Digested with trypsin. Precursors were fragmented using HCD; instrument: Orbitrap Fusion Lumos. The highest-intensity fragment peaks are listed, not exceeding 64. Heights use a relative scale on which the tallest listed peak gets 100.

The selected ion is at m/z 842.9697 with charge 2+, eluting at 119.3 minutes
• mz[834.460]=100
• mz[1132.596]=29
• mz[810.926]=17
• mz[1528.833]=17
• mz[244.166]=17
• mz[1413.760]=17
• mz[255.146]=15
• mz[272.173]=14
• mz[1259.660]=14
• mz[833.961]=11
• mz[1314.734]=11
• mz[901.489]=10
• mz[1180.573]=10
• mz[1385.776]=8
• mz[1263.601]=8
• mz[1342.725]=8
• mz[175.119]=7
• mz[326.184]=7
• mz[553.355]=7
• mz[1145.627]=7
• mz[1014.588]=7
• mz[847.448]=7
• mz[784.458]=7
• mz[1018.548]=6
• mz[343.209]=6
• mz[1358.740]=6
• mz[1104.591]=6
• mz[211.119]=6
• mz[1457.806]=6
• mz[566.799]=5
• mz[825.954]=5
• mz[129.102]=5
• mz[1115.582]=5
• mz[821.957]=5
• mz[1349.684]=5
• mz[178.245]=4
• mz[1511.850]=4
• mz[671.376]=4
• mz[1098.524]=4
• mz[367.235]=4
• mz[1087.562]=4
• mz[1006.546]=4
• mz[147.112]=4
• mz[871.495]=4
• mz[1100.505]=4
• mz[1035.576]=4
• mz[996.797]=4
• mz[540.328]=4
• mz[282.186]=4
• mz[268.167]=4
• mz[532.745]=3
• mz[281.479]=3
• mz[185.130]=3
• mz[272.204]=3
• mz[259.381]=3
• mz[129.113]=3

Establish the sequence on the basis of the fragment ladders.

At charge 2+, a precursor m/z of 842.9697 gives a neutral mass of 1683.925 Da.

y ladder, read from the C-terminal end, beginning with water plus a proton (19.018):
y1 175.119: +156.101 = R
y2 272.173: +97.054 = P
y3 343.209: +71.036 = A
y5 553.355: +210.146 = a gap, perhaps L/I + P
y? 901.489: +348.134 = an unread stretch
y? 1014.588: +113.099 = L/I
y? 1145.627: +131.039 = M
y? 1259.660: +114.033 = N
y? 1358.740: +99.080 = V
y? 1457.806: +99.066 = V
y? 1528.833: +71.027 = A
MH+ exceeds the last y ion by 156.10, corresponding to R

b ions in order from the N-terminus, measured from a proton (1.007):
b? 540.328: +539.321 = an unread stretch
b? 671.376: +131.048 = M
b? 784.458: +113.082 = L/I
b? 871.495: +87.037 = S
b? 1018.548: +147.053 = F
b? 1132.596: +114.048 = N
b? 1342.725: +210.129 = a gap, perhaps L/I + P
b? 1413.760: +71.035 = A
Subtract the last b ion from the whole peptide (MH+, less water): 253.16 = a gap, perhaps P + R

Putting the steps together: RAVVNMLSFN{210.129}APR. This is not a full sequence. L stands for leucine or isoleucine, which have the same mass.

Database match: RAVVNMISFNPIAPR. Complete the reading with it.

- PI: calculated 210.137, observed 210.129
Calculated mass 1683.924 Da; observed 1683.925 Da.

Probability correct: 0.99
Matched peaks: 129.113 a_1; 175.119 y_1; 185.130 IA internal; 211.119 b_2-NH3; 255.146 y_2-NH3; 272.173 y_2; 326.184 y_3-NH3; 343.209 y_3; 540.328 b_5; 553.355 y_5; 566.799 b_10++; 671.376 b_6; 784.458 b_7; 833.961 precursor-H2O++; 834.460 precursor-NH3++; 871.495 b_8; 901.489 y_8; 1014.588 y_9; 1018.548 b_9; 1115.582 b_10-NH3; 1132.596 b_10; 1145.627 y_10; 1259.660 y_11; 1314.734 a_12; 1342.725 b_12; 1358.740 y_12; 1385.776 a_13; 1413.760 b_13; 1457.806 y_13; 1528.833 y_14